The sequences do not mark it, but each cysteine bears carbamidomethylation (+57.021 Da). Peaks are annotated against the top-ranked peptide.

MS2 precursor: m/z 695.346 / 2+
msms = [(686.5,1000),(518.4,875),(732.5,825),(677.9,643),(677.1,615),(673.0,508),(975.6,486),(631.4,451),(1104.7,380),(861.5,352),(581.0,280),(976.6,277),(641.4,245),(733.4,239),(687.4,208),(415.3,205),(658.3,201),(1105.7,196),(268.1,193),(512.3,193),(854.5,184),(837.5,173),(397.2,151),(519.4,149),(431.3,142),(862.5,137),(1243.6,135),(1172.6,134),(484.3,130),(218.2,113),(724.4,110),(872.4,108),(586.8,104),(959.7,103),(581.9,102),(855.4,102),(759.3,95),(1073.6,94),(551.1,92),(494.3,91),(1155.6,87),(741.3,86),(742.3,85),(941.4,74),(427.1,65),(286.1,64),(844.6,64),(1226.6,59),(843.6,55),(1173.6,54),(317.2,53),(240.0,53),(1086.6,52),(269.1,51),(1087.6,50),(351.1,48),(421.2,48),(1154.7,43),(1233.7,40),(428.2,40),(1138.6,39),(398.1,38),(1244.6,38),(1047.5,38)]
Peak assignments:
mz,ion
218.2,y2+ +AK
317.2,y3+ +V
431.3,y4+ +N
518.4,y5+ +S
631.4,y6+ +I
732.5,y7+ +T
861.5,y8+ +E
975.6,y9+ +N
1104.7,y10+ +E
1233.7,y11+ +E
286.1,b2+ +(+27.99)-KE
415.3,b3+ +E
658.3,b5+ +NE
759.3,b6+ +T
872.4,b7+ +I
1073.6,b9+ +SN
1172.6,b10+ +V
586.8,b10++
1243.6,b11+ +A
843.6,y8-H2O+
1086.6,y10-H2O+
397.2,b3-H2O+
512.3,b4-NH3+
641.4,b5-NH3+
741.3,b6-H2O+
854.5,b7-H2O+
941.4,b8-H2O+
1154.7,b10-H2O+
1155.6,b10-NH3+
1226.6,b11-NH3+
686.5,p-H2O++
519.4,y5+ isotope
733.4,y7+ isotope
862.5,y8+ isotope
976.6,y9+ isotope
1105.7,y10+ isotope
1173.6,b10+ isotope
1244.6,b11+ isotope
Peptide candidates:
1) (+27.99)-KEENETISNVAK, 0.65
2) K(+27.99)EENETISNVAK, 0.20
Protein: Transcription regulatory protein SNF2 (SNF2, P22082)
Protein positions: 392-403
Measured neutral mass: 1388.677 Da

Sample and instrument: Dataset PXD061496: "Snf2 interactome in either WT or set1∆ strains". The material is from Saccharomyces cerevisiae. The study asks whether the histone H3K4 methyltransferase complex SET1C/COMPASS interacts with and methylates the SWI/SNF remodeler subunit Snf2 in vivo. GFP-tagged Snf2 was affinity-purified with GFP nanobodies from wild-type and set1 deletion yeast strains (three biological replicates each, plus untagged controls), and co-purifying proteins and modifications were identified by LC-MS/MS. Sample conditions: material: Snf2-GFP affinity purification; extract: GFP nanobody pull-down, in-gel trypsin digest. The peptides come from proteins digested with trypsin. The spectra were recorded on Orbitrap Fusion. Fragment m/z values are accurate only to about 0.5.